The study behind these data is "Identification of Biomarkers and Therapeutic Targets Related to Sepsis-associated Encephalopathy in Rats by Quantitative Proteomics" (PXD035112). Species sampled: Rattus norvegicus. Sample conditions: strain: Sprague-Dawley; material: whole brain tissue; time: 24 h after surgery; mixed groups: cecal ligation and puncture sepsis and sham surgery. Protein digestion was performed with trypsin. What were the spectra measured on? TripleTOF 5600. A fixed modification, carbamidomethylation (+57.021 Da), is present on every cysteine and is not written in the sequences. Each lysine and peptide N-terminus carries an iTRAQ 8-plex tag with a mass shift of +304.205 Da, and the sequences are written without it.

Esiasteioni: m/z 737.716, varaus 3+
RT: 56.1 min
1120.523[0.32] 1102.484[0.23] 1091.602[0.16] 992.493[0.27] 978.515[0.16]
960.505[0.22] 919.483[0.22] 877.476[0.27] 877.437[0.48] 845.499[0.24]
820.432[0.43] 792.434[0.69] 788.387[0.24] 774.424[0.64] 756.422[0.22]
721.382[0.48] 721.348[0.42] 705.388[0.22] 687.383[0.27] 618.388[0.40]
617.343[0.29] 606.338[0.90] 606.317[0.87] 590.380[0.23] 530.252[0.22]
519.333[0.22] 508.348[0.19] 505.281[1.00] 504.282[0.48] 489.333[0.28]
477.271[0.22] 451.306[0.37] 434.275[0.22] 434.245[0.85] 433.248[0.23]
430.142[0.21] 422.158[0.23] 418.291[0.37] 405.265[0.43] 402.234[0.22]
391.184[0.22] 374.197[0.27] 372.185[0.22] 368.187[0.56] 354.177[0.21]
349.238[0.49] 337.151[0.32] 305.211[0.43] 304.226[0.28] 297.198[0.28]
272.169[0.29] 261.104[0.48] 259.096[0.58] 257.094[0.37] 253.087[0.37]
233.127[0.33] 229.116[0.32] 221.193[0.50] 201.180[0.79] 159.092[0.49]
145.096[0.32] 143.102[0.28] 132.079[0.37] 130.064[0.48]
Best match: EALSSWLQDGVDGFQVR - 99%
Calculated monoisotopic mass: 2210.1275 Da; Explained intensity: 25%; Backbone bonds with an ion: 8 of 16; Measured neutral mass: 2210.126 Da; Order taken from the database: E1-L3, V11-D12, G13-R17
Annotated peaks:
1120.523[0.32] [y10] 1102.484[0.23] [n/a] 1091.602[0.16] [b7] 992.493[0.27] [y9] 978.515[0.16] [b6]
960.505[0.22] [b6-H2O] 919.483[0.22] [n/a] 877.476[0.27] [n/a] 877.437[0.48] [y8] 845.499[0.24] [n/a]
820.432[0.43] [y7] 792.434[0.69] [b5] 788.387[0.24] [y14-H2O(2+)] 774.424[0.64] [b5-H2O] 756.422[0.22] [n/a]
721.382[0.48] [n/a] 721.348[0.42] [n/a] 705.388[0.22] [n/a] 687.383[0.27] [n/a] 618.388[0.40] [b3]
617.343[0.29] [n/a] 606.338[0.90] [y5] 606.317[0.87] [n/a] 590.380[0.23] [a3] 530.252[0.22] [n/a]
519.333[0.22] [n/a] 508.348[0.19] [n/a] 505.281[1.00] [n/a] 504.282[0.48] [n/a] 489.333[0.28] [n/a]
477.271[0.22] [n/a] 451.306[0.37] [n/a] 434.275[0.22] [n/a] 434.245[0.85] [n/a] 433.248[0.23] [n/a]
430.142[0.21] [n/a] 422.158[0.23] [n/a] 418.291[0.37] [n/a] 405.265[0.43] [n/a] 402.234[0.22] [n/a]
391.184[0.22] [n/a] 374.197[0.27] [n/a] 372.185[0.22] [n/a] 368.187[0.56] [n/a] 354.177[0.21] [n/a]
349.238[0.49] [n/a] 337.151[0.32] [n/a] 305.211[0.43] [tag ion] 304.226[0.28] [n/a] 297.198[0.28] [n/a]
272.169[0.29] [n/a] 261.104[0.48] [n/a] 259.096[0.58] [n/a] 257.094[0.37] [n/a] 253.087[0.37] [n/a]
233.127[0.33] [n/a] 229.116[0.32] [n/a] 221.193[0.50] [n/a] 201.180[0.79] [n/a] 159.092[0.49] [imm. W]
145.096[0.32] [n/a] 143.102[0.28] [n/a] 132.079[0.37] [n/a] 130.064[0.48] [n/a]